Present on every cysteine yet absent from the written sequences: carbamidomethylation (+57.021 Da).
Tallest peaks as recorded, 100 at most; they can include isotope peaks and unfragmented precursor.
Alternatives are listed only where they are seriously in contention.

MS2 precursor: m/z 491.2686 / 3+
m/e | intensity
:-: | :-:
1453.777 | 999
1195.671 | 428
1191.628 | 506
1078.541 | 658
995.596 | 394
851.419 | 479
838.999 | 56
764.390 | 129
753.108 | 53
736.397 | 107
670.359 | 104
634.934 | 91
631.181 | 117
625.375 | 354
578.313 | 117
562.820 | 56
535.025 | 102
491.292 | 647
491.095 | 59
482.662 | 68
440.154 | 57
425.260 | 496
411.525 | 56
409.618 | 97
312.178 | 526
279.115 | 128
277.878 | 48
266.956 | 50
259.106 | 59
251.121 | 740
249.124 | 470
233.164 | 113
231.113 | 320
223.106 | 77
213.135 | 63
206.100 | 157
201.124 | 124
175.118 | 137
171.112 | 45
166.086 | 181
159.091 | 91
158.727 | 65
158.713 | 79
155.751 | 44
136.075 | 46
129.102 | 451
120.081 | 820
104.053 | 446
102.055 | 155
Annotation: F immonium 120.081; y(2) 312.178; y(3) 425.260; a(2) 249.124; y(10) 1195.671; y(8) 995.596; y(5) 625.375; a(1) 102.055; y(1) 175.118; precursor 2+ 736.397; y(3) 2+ 213.135; b(2)-H2O 259.106; y(9) 2+ 562.820
Candidate peptides:
#1 EFAEKLESLLHR 99%
Modifications: none | Precursor error: +0.6 ppm | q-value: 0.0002 | Source protein: Mitoguardin 2 (MIGA2, Q7L4E1) | Organism: Homo sapiens | Neutral mass: 1470.784 Da

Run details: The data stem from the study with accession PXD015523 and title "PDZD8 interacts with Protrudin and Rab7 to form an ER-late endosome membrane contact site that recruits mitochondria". Taxon: Homo sapiens. Sample details: strain: HCT116; material: cells; treatment: DSP crosslinking; extract: immunoprecipitation, on-bead tryptic digest. Proteolytic enzyme: trypsin. The experiment used Q Exactive Plus as its mass spectrometer. Peaks come from MaxQuant's processed lists, in which most multiply charged fragments are given as 1+.